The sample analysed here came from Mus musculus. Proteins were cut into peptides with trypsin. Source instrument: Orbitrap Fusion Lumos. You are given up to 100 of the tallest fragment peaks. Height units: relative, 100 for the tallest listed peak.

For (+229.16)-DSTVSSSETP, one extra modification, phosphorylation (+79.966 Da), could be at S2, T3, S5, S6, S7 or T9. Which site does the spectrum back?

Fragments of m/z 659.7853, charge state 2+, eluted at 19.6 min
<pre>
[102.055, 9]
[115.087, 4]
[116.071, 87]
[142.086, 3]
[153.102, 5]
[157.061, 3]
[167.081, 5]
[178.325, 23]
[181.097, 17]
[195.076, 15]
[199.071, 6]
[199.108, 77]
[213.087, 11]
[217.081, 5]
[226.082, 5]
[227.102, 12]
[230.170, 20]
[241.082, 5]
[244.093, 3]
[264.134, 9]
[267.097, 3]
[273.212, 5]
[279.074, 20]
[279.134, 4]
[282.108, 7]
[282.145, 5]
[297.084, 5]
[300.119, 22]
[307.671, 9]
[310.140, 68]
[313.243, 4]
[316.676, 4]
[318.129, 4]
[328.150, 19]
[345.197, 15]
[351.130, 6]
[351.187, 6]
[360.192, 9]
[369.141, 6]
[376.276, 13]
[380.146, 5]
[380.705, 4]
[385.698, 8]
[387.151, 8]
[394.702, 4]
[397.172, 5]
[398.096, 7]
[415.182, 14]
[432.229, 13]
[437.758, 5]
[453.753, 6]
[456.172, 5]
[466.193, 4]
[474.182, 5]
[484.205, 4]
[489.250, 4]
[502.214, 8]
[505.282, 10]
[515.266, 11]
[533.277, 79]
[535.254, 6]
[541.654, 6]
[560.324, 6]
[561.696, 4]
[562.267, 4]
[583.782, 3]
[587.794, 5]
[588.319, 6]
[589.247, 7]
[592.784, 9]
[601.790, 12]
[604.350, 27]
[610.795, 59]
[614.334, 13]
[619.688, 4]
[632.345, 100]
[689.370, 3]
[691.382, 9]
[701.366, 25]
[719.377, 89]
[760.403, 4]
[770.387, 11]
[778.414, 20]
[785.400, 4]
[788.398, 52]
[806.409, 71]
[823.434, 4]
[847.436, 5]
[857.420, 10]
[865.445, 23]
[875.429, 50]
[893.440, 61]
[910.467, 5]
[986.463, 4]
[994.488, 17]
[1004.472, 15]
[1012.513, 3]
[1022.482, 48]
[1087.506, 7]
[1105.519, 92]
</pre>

The peptide is (+229.16)-DSTVSSSET(+79.97)P; the site is T9. Putting the modification on T9 matches y2+ at 297.084, b7+ at 893.440 and b8+ at 1022.482; putting it on S7 does not. Agreement with b6+ at 806.409, b7+ at 893.440 and b8+ at 1022.482 is found for T9 but not for S6. The ions b5+ at 719.377, b6+ at 806.409 and b7+ at 893.440 fit T9 and not S5.

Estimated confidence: 99%
Peak labels: imm. E 102.055; y1+ 116.071; internal-SE-H2O 199.071; y2-H3PO4+ 199.108; internal-SE 217.081; tag ion 230.170; y2-H2O+ 279.074; y2+ 297.084; y3-H3PO4+ 328.150; b1+ 345.197; internal-SET(+79.97) 398.096; y4-H3PO4+ 415.182; b2+ 432.229; y5-H3PO4+ 502.214; a3+ 505.282; b3-H2O+ 515.266; b3+ 533.277; y6-H3PO4+ 589.247; a4+ 604.350; prec-H3PO4++ 610.795; b4-H2O+ 614.334; b4+ 632.345; a5+ 691.382; b5-H2O+ 701.366; b5+ 719.377; a6+ 778.414; b6-H2O+ 788.398; b6+ 806.409; a7+ 865.445; b7-H2O+ 875.429; b7+ 893.440; a8+ 994.488; b8-H2O+ 1004.472; b8+ 1022.482; b9-H3PO4+ 1105.519